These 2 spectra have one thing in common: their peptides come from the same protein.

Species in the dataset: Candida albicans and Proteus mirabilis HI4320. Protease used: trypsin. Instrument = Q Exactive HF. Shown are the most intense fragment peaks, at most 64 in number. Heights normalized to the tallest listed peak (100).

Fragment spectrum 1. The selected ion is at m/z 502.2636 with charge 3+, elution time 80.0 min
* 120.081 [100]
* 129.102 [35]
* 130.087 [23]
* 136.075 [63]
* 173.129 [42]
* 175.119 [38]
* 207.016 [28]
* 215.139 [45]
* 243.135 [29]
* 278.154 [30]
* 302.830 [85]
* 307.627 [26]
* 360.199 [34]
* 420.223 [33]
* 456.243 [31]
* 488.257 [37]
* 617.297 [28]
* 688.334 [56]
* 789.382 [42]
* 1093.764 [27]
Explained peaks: [(175.119, "y1"), (360.199, "y3"), (488.257, "y4"), (617.297, "y5"), (688.334, "y6"), (789.382, "y7"), (243.135, "b2"), (456.243, "b4"), (215.139, "a2"), (120.081, "immonium F")]
Peptide: IENVFLTAEQANR
Match probability: 0.99

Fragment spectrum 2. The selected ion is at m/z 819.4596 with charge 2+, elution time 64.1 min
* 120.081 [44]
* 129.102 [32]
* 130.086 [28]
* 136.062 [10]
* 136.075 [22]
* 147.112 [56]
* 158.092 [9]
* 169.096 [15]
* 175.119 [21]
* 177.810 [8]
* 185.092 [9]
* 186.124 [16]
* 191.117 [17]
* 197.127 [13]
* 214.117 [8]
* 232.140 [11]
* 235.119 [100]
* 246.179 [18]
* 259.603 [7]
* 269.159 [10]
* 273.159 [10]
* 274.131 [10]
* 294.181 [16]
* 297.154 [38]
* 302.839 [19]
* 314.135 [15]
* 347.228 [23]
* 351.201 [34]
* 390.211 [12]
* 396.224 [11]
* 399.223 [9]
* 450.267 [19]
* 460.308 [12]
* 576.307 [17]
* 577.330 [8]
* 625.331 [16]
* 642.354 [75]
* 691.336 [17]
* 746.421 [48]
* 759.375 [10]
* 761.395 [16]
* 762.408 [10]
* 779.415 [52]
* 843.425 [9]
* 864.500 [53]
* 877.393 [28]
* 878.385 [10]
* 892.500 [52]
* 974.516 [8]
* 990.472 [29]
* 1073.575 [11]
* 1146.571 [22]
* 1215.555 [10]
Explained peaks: [(147.112, "y1"), (294.181, "y2"), (351.201, "y3"), (450.267, "y4"), (746.421, "y7"), (642.354, "b6"), (779.415, "b7"), (390.211, "b7^2"), (892.500, "b8"), (129.102, "y1-H2O"), (130.086, "y1-NH3"), (625.331, "b6-NH3"), (761.395, "b7-H2O"), (864.500, "a8"), (297.154, "internal PAQ"), (396.224, "internal PAQV"), (120.081, "immonium F")]
Peptide: RGTVIDHIPAQVGFK
Match probability: 0.99

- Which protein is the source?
  Aspartate carbamoyltransferase regulatory chain (pyrI, B4F2M1, Proteus mirabilis).

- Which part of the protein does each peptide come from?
  RGTVIDHIPAQVGFK (14-28), IENVFLTAEQANR (61-73).

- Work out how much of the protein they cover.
  28 out of 152 residues (18%).